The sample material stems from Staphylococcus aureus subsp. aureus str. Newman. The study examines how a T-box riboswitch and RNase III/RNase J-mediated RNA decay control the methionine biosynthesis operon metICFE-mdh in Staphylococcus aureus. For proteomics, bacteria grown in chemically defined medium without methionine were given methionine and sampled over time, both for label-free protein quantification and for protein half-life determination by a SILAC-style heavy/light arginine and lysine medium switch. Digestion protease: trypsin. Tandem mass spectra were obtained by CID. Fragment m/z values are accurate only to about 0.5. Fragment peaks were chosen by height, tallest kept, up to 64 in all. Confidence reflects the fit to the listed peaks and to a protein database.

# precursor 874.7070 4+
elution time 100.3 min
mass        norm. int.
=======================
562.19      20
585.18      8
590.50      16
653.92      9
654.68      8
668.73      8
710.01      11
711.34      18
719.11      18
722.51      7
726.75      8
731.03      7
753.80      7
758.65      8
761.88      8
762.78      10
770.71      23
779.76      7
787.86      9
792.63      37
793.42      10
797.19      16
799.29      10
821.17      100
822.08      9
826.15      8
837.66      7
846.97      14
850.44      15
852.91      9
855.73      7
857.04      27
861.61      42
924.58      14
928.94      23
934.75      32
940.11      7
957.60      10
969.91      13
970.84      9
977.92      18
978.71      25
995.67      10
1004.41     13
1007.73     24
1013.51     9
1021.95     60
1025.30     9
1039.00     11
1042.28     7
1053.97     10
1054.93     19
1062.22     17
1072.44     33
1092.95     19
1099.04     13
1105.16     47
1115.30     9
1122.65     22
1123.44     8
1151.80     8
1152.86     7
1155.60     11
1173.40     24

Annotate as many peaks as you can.
799.29,y7+
792.63,y14++
821.17,y15++ +G
934.75,y17++ +VQ
1021.95,y19++ +SS
1072.44,y20++ +T
1173.40,y22++ +TT
1151.80,b11+
590.50,b5+ or y16+++
1122.65,y10+ or y21++
1152.86,b11+ isotope

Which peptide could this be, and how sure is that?
ALEYLK(+8.01)PGASITTTSSVQGYNPSPILHDYAASK(+8.01) (prob. 99%)

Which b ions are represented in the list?
b11.